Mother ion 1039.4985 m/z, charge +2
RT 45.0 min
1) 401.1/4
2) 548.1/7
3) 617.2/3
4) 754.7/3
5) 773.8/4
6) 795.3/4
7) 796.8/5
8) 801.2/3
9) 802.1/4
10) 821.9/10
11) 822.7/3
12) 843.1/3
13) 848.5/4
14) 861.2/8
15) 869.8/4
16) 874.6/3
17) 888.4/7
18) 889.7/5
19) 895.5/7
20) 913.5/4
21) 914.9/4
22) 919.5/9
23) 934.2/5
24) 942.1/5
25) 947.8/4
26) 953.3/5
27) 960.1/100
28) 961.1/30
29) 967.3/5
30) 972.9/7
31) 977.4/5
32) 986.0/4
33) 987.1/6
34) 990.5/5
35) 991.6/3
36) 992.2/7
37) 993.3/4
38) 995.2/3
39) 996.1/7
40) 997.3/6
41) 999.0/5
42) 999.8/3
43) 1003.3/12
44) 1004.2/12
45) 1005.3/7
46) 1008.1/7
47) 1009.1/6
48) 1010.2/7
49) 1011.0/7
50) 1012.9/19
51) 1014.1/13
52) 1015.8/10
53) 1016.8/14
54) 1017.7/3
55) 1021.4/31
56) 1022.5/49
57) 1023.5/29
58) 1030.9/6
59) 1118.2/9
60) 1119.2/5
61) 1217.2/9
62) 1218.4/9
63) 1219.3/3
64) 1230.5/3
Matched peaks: 401.1 [y3 +PER] | 548.1 [y4 +F] | 1118.2 [y10] | 960.1 [b8] | 1217.2 [b11 +SLG] | 942.1 [b8-H2O] | 961.1 [b8 isotope] | 1119.2 [y10 isotope] | 1218.4 [b11 isotope]
Ranked matches:
* [+42.0106]-MEGKEEDVSLGANKFPER, 90%
Modifications: acetylation on the N-terminus
Formula: C88H140N24O32S
Mass error: +1.8 ppm
Explained intensity: 30%
Cleavages seen: 4 of 17

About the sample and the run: Proteolytic enzyme: trypsin. Fragmentation type: CID. The fragment scans are low resolution (about ±0.5 m/z).